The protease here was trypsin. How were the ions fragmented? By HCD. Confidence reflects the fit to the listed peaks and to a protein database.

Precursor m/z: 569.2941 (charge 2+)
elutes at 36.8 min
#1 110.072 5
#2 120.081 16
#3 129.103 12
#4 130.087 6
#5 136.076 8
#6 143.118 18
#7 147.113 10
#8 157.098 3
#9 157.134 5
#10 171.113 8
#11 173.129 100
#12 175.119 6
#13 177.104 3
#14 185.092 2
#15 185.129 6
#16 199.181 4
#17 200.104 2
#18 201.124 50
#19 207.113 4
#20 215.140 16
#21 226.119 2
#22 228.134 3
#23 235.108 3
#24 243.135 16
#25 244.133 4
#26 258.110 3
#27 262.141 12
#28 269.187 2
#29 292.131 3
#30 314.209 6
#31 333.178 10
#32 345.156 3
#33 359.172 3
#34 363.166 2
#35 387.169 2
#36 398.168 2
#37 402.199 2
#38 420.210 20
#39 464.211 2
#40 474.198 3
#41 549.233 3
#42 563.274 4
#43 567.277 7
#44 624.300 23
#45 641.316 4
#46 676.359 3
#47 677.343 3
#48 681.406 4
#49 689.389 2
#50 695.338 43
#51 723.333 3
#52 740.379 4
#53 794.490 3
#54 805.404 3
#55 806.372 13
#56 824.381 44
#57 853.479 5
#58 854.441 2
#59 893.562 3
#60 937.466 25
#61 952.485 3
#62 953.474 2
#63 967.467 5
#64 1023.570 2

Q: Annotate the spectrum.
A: {"y1 +K": 147.113, "y2 +D": 262.141, "y3 +A": 333.178, "y4 +S": 420.210, "y5 +F": 567.277, "y6 +G": 624.300, "y7 +A": 695.338, "y8 +E": 824.381, "y9 +I": 937.466, "b2 +SL": 201.124, "b3 +I": 314.209, "b8": 805.404, "y1-H2O": 129.103, "y1-NH3": 130.087, "y2-H2O": 244.133, "y4-H2O": 402.199, "y8-H2O": 806.372, "a2": 173.129, "int FS-CO": 207.113, "int IE-CO": 215.140, "int FS": 235.108, "int IE": 243.135, "int EAG": 258.110, "int GFS": 292.131, "int AGFS": 363.166, "imm(F)": 120.081}

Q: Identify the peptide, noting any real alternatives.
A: SLIEAGFSADK
Match confidence: 99%

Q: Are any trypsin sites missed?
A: It has none.